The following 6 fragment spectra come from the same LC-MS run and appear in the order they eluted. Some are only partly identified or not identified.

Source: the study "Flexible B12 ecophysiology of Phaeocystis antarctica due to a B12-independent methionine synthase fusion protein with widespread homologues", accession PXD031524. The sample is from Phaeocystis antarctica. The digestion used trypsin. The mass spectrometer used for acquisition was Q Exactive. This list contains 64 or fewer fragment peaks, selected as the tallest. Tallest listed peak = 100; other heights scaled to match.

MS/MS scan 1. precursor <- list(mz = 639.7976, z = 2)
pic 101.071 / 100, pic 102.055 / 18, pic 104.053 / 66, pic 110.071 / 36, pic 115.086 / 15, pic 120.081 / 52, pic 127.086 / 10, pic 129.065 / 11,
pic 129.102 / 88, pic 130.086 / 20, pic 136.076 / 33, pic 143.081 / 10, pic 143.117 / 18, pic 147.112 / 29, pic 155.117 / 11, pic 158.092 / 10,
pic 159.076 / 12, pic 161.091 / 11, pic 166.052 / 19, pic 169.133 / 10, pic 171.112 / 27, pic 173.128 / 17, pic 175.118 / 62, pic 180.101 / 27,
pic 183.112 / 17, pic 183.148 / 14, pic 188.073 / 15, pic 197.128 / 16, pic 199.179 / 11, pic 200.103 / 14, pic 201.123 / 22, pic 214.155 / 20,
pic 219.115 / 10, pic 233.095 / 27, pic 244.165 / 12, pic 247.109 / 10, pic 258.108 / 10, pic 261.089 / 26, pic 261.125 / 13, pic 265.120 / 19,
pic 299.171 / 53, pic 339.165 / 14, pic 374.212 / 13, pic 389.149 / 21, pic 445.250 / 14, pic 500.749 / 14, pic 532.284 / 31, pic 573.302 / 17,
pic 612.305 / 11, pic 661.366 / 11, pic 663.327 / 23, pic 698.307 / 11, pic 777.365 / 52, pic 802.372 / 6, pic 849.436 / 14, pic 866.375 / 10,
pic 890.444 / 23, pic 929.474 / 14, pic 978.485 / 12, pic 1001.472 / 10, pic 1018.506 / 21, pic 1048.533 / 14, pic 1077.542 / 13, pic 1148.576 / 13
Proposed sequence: no peptide assigned

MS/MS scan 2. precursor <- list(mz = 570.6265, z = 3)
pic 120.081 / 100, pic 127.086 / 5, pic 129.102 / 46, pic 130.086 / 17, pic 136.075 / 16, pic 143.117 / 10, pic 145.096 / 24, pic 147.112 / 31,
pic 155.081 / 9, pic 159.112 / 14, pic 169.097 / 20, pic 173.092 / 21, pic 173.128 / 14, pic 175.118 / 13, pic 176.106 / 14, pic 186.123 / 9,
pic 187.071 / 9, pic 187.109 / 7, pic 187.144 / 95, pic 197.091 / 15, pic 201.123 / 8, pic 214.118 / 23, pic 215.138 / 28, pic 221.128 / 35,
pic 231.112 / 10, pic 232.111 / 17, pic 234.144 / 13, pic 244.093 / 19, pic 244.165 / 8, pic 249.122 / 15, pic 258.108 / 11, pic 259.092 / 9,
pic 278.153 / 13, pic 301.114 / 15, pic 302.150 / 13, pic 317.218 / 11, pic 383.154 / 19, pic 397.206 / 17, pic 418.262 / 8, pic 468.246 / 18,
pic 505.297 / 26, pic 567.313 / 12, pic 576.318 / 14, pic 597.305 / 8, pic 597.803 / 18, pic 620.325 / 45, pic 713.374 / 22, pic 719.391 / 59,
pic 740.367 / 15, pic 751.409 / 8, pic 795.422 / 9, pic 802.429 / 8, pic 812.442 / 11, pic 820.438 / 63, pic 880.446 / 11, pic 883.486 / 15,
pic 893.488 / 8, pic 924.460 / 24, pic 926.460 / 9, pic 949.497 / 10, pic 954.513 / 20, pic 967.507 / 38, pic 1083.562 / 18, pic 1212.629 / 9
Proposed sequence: VNEGVQEAAVHNALMK
ID confidence: 99%
Also possible: none close
Monoisotopic mass: 1708.8567 Da | Precursor mass error: +0.6 ppm
Peak identities:
pic 120.081 / 100 [n/a], pic 127.086 / 5 [n/a], pic 129.102 / 46 [y1-H2O], pic 130.086 / 17 [y1-NH3], pic 136.075 / 16 [n/a], pic 143.117 / 10 [n/a], pic 145.096 / 24 [n/a], pic 147.112 / 31 [y1],
pic 155.081 / 9 [n/a], pic 159.112 / 14 [n/a], pic 169.097 / 20 [n/a], pic 173.092 / 21 [n/a], pic 173.128 / 14 [n/a], pic 175.118 / 13 [n/a], pic 176.106 / 14 [n/a], pic 186.123 / 9 [a2],
pic 187.071 / 9 [n/a], pic 187.109 / 7 [n/a], pic 187.144 / 95 [n/a], pic 197.091 / 15 [b2-NH3], pic 201.123 / 8 [n/a], pic 214.118 / 23 [b2], pic 215.138 / 28 [n/a], pic 221.128 / 35 [n/a],
pic 231.112 / 10 [n/a], pic 232.111 / 17 [n/a], pic 234.144 / 13 [n/a], pic 244.093 / 19 [n/a], pic 244.165 / 8 [n/a], pic 249.122 / 15 [n/a], pic 258.108 / 11 [n/a], pic 259.092 / 9 [n/a],
pic 278.153 / 13 [y2], pic 301.114 / 15 [int NEG], pic 302.150 / 13 [n/a], pic 317.218 / 11 [n/a], pic 383.154 / 19 [b4-NH3], pic 397.206 / 17 [n/a], pic 418.262 / 8 [n/a], pic 468.246 / 18 [n/a],
pic 505.297 / 26 [n/a], pic 567.313 / 12 [n/a], pic 576.318 / 14 [y5], pic 597.305 / 8 [y11-H2O(2+)], pic 597.803 / 18 [y11-NH3(2+)], pic 620.325 / 45 [n/a], pic 713.374 / 22 [y6], pic 719.391 / 59 [n/a],
pic 740.367 / 15 [y14-NH3(2+)], pic 751.409 / 8 [n/a], pic 795.422 / 9 [y7-NH3], pic 802.429 / 8 [n/a], pic 812.442 / 11 [y7], pic 820.438 / 63 [n/a], pic 880.446 / 11 [n/a], pic 883.486 / 15 [y8],
pic 893.488 / 8 [n/a], pic 924.460 / 24 [n/a], pic 926.460 / 9 [n/a], pic 949.497 / 10 [n/a], pic 954.513 / 20 [y9], pic 967.507 / 38 [n/a], pic 1083.562 / 18 [y10], pic 1212.629 / 9 [n/a]

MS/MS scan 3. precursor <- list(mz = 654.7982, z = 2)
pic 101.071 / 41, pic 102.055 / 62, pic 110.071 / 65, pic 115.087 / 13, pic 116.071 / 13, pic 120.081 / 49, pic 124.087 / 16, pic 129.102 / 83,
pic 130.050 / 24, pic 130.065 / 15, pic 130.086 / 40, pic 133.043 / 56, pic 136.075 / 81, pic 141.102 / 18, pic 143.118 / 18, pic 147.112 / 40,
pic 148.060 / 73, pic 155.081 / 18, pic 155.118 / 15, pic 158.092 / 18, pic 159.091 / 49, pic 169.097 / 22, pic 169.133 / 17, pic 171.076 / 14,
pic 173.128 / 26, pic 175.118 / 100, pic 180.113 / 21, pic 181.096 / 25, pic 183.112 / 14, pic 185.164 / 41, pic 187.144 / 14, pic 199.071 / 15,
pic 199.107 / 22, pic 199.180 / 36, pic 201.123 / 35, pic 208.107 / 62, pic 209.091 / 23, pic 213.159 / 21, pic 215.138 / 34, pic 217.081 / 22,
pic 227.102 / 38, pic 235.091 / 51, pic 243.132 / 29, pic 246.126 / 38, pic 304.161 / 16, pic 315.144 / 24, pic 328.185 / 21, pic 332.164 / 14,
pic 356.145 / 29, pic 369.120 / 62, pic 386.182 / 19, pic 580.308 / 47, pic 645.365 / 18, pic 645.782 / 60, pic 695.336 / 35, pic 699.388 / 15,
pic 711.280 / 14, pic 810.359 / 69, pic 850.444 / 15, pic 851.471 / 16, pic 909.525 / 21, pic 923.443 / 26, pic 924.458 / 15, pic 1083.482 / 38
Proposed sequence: QPC(+57.02)IDDYIER
ID confidence: 99%
Also possible: none close
Monoisotopic mass: 1307.5816 Da | Precursor mass error: +0.2 ppm
Peak identities:
pic 101.071 / 41 [a1], pic 102.055 / 62 [imm E], pic 110.071 / 65 [n/a], pic 115.087 / 13 [n/a], pic 116.071 / 13 [n/a], pic 120.081 / 49 [n/a], pic 124.087 / 16 [n/a], pic 129.102 / 83 [n/a],
pic 130.050 / 24 [n/a], pic 130.065 / 15 [n/a], pic 130.086 / 40 [n/a], pic 133.043 / 56 [imm C(cam)], pic 136.075 / 81 [imm Y], pic 141.102 / 18 [n/a], pic 143.118 / 18 [n/a], pic 147.112 / 40 [n/a],
pic 148.060 / 73 [n/a], pic 155.081 / 18 [n/a], pic 155.118 / 15 [n/a], pic 158.092 / 18 [y1-NH3], pic 159.091 / 49 [n/a], pic 169.097 / 22 [n/a], pic 169.133 / 17 [n/a], pic 171.076 / 14 [n/a],
pic 173.128 / 26 [n/a], pic 175.118 / 100 [y1], pic 180.113 / 21 [n/a], pic 181.096 / 25 [n/a], pic 183.112 / 14 [n/a], pic 185.164 / 41 [n/a], pic 187.144 / 14 [n/a], pic 199.071 / 15 [n/a],
pic 199.107 / 22 [n/a], pic 199.180 / 36 [n/a], pic 201.123 / 35 [n/a], pic 208.107 / 62 [b2-H2O], pic 209.091 / 23 [b2-NH3], pic 213.159 / 21 [n/a], pic 215.138 / 34 [n/a], pic 217.081 / 22 [n/a],
pic 227.102 / 38 [n/a], pic 235.091 / 51 [n/a], pic 243.132 / 29 [n/a], pic 246.126 / 38 [n/a], pic 304.161 / 16 [y2], pic 315.144 / 24 [n/a], pic 328.185 / 21 [n/a], pic 332.164 / 14 [n/a],
pic 356.145 / 29 [n/a], pic 369.120 / 62 [b3-NH3], pic 386.182 / 19 [n/a], pic 580.308 / 47 [y4], pic 645.365 / 18 [n/a], pic 645.782 / 60 [n/a], pic 695.336 / 35 [y5], pic 699.388 / 15 [n/a],
pic 711.280 / 14 [b6-H2O], pic 810.359 / 69 [y6], pic 850.444 / 15 [n/a], pic 851.471 / 16 [n/a], pic 909.525 / 21 [n/a], pic 923.443 / 26 [y7], pic 924.458 / 15 [n/a], pic 1083.482 / 38 [y8]

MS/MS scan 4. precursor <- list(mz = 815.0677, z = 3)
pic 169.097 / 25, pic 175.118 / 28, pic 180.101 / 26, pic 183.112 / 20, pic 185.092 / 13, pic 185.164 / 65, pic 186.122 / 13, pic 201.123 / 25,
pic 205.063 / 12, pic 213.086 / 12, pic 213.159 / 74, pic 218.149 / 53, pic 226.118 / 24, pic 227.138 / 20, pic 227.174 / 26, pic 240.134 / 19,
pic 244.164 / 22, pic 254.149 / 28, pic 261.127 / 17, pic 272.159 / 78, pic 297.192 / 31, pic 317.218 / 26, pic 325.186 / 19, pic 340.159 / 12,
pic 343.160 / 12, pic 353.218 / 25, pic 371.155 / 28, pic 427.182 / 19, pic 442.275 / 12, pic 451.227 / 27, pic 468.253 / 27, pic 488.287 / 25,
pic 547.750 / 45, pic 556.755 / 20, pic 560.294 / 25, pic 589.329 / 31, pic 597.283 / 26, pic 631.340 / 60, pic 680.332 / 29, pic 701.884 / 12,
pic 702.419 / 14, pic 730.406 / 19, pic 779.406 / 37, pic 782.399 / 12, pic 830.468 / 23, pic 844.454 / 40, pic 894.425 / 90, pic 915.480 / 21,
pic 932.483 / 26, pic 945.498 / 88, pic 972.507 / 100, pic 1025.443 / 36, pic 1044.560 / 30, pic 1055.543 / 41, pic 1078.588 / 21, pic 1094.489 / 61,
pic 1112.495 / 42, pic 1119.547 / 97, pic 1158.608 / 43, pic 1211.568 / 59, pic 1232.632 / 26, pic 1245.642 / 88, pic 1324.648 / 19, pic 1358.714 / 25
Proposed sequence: KGPNAPDVDMSVLM(+15.99)GANVANEVAK
ID confidence: 99%
Also possible: none close
Monoisotopic mass: 2442.1883 Da | Precursor mass error: -2.9 ppm
Peak identities:
pic 169.097 / 25 [b2-NH3], pic 175.118 / 28 [n/a], pic 180.101 / 26 [n/a], pic 183.112 / 20 [n/a], pic 185.092 / 13 [int PD-CO], pic 185.164 / 65 [int VL-CO], pic 186.122 / 13 [b2], pic 201.123 / 25 [y2-NH3],
pic 205.063 / 12 [int M(+15.99)G], pic 213.086 / 12 [int PD], pic 213.159 / 74 [int VL], pic 218.149 / 53 [y2], pic 226.118 / 24 [b5-NH3(2+)], pic 227.138 / 20 [n/a], pic 227.174 / 26 [n/a], pic 240.134 / 19 [n/a],
pic 244.164 / 22 [n/a], pic 254.149 / 28 [n/a], pic 261.127 / 17 [int LM(+15.99)], pic 272.159 / 78 [n/a], pic 297.192 / 31 [n/a], pic 317.218 / 26 [y3], pic 325.186 / 19 [n/a], pic 340.159 / 12 [int GPNA],
pic 343.160 / 12 [int NEV], pic 353.218 / 25 [n/a], pic 371.155 / 28 [n/a], pic 427.182 / 19 [int PDVD], pic 442.275 / 12 [n/a], pic 451.227 / 27 [b5-NH3], pic 468.253 / 27 [b5], pic 488.287 / 25 [n/a],
pic 547.750 / 45 [b11-H2O(2+)], pic 556.755 / 20 [b11(2+)], pic 560.294 / 25 [y5], pic 589.329 / 31 [n/a], pic 597.283 / 26 [b12-H2O(2+)], pic 631.340 / 60 [y6], pic 680.332 / 29 [b7], pic 701.884 / 12 [n/a],
pic 702.419 / 14 [n/a], pic 730.406 / 19 [y7], pic 779.406 / 37 [b8], pic 782.399 / 12 [n/a], pic 830.468 / 23 [n/a], pic 844.454 / 40 [y8], pic 894.425 / 90 [b9], pic 915.480 / 21 [y9],
pic 932.483 / 26 [n/a], pic 945.498 / 88 [n/a], pic 972.507 / 100 [y10], pic 1025.443 / 36 [n/a], pic 1044.560 / 30 [n/a], pic 1055.543 / 41 [y11-CH4SO], pic 1078.588 / 21 [n/a], pic 1094.489 / 61 [b11-H2O],
pic 1112.495 / 42 [b11], pic 1119.547 / 97 [y11], pic 1158.608 / 43 [n/a], pic 1211.568 / 59 [b12], pic 1232.632 / 26 [y12], pic 1245.642 / 88 [n/a], pic 1324.648 / 19 [b13], pic 1358.714 / 25 [n/a]

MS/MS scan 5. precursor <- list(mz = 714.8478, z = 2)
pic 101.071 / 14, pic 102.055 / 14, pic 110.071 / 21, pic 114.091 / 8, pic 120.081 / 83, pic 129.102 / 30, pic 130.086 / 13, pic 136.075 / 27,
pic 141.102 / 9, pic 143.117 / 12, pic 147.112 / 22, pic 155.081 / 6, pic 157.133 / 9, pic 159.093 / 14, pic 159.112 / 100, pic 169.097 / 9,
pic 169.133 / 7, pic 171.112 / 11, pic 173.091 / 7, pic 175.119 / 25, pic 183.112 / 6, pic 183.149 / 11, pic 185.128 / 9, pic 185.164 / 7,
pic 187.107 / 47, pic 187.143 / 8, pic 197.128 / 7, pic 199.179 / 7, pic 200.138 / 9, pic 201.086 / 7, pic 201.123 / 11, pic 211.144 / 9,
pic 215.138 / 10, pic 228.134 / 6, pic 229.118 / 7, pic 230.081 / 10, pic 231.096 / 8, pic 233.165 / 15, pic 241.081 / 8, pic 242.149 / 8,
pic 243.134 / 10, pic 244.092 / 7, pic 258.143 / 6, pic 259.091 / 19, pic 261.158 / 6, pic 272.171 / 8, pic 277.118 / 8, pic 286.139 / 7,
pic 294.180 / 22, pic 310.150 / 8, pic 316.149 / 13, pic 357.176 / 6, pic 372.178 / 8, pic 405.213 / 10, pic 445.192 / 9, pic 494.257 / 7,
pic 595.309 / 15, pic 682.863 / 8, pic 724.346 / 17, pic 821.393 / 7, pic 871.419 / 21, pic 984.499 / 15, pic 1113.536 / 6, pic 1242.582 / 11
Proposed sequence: SVEELFETAEFK
ID confidence: 99%
Also possible: none close
Monoisotopic mass: 1427.6820 Da | Precursor mass error: -0.7 ppm
Peak identities:
pic 101.071 / 14 [n/a], pic 102.055 / 14 [imm E], pic 110.071 / 21 [n/a], pic 114.091 / 8 [n/a], pic 120.081 / 83 [imm F], pic 129.102 / 30 [y1-H2O], pic 130.086 / 13 [y1-NH3], pic 136.075 / 27 [n/a],
pic 141.102 / 9 [n/a], pic 143.117 / 12 [n/a], pic 147.112 / 22 [y1], pic 155.081 / 6 [int TA-H2O], pic 157.133 / 9 [n/a], pic 159.093 / 14 [n/a], pic 159.112 / 100 [a2], pic 169.097 / 9 [b2-H2O],
pic 169.133 / 7 [n/a], pic 171.112 / 11 [n/a], pic 173.091 / 7 [int TA], pic 175.119 / 25 [n/a], pic 183.112 / 6 [n/a], pic 183.149 / 11 [n/a], pic 185.128 / 9 [n/a], pic 185.164 / 7 [n/a],
pic 187.107 / 47 [b2], pic 187.143 / 8 [n/a], pic 197.128 / 7 [n/a], pic 199.179 / 7 [n/a], pic 200.138 / 9 [n/a], pic 201.086 / 7 [int AE], pic 201.123 / 11 [int VE-CO], pic 211.144 / 9 [n/a],
pic 215.138 / 10 [int EL-CO], pic 228.134 / 6 [n/a], pic 229.118 / 7 [int VE], pic 230.081 / 10 [n/a], pic 231.096 / 8 [int ET], pic 233.165 / 15 [int LF-CO], pic 241.081 / 8 [int EE-H2O], pic 242.149 / 8 [n/a],
pic 243.134 / 10 [int EL], pic 244.092 / 7 [n/a], pic 258.143 / 6 [n/a], pic 259.091 / 19 [int EE], pic 261.158 / 6 [int LF], pic 272.171 / 8 [n/a], pic 277.118 / 8 [int FE], pic 286.139 / 7 [n/a],
pic 294.180 / 22 [y2], pic 310.150 / 8 [n/a], pic 316.149 / 13 [b3], pic 357.176 / 6 [n/a], pic 372.178 / 8 [int EEL], pic 405.213 / 10 [y3-H2O], pic 445.192 / 9 [b4], pic 494.257 / 7 [y4],
pic 595.309 / 15 [y5], pic 682.863 / 8 [n/a], pic 724.346 / 17 [y6], pic 821.393 / 7 [n/a], pic 871.419 / 21 [y7], pic 984.499 / 15 [y8], pic 1113.536 / 6 [y9], pic 1242.582 / 11 [y10]

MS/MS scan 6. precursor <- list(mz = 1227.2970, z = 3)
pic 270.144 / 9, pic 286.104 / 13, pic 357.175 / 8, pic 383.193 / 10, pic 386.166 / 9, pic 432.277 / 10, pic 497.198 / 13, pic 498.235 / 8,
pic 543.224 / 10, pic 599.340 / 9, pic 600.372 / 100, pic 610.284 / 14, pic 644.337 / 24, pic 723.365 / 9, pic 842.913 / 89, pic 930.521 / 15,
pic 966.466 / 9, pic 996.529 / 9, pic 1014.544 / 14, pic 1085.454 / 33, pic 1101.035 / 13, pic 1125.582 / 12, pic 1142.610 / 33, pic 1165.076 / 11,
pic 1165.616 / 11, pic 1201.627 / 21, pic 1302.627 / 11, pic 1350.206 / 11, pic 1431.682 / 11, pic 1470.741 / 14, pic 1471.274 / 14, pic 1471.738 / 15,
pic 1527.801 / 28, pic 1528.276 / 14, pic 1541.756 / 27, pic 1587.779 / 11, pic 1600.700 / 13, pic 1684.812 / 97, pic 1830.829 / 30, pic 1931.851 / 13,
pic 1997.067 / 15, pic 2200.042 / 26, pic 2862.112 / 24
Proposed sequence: LQDNGVLLEGSLLKPSMTVPGVEC(+57.02)PDKSDPATIAK
ID confidence: 90%
Also possible: none close
Monoisotopic mass: 3678.8848 Da | Precursor mass error: -4.3 ppm
Peak identities:
pic 270.144 / 9 [int PAT], pic 286.104 / 13 [n/a], pic 357.175 / 8 [b3], pic 383.193 / 10 [int PGVE], pic 386.166 / 9 [int DNGV], pic 432.277 / 10 [y4], pic 497.198 / 13 [n/a], pic 498.235 / 8 [n/a],
pic 543.224 / 10 [int PGVEC(+57.02)], pic 599.340 / 9 [n/a], pic 600.372 / 100 [y6], pic 610.284 / 14 [b6-NH3], pic 644.337 / 24 [n/a], pic 723.365 / 9 [b7-NH3], pic 842.913 / 89 [y16(2+)], pic 930.521 / 15 [y9],
pic 966.466 / 9 [n/a], pic 996.529 / 9 [n/a], pic 1014.544 / 14 [n/a], pic 1085.454 / 33 [n/a], pic 1101.035 / 13 [n/a], pic 1125.582 / 12 [y11-NH3], pic 1142.610 / 33 [y11], pic 1165.076 / 11 [n/a],
pic 1165.616 / 11 [n/a], pic 1201.627 / 21 [n/a], pic 1302.627 / 11 [y12], pic 1350.206 / 11 [n/a], pic 1431.682 / 11 [y13], pic 1470.741 / 14 [y28(2+)], pic 1471.274 / 14 [n/a], pic 1471.738 / 15 [n/a],
pic 1527.801 / 28 [n/a], pic 1528.276 / 14 [n/a], pic 1541.756 / 27 [n/a], pic 1587.779 / 11 [y15], pic 1600.700 / 13 [n/a], pic 1684.812 / 97 [y16], pic 1830.829 / 30 [n/a], pic 1931.851 / 13 [n/a],
pic 1997.067 / 15 [n/a], pic 2200.042 / 26 [y21], pic 2862.112 / 24 [n/a]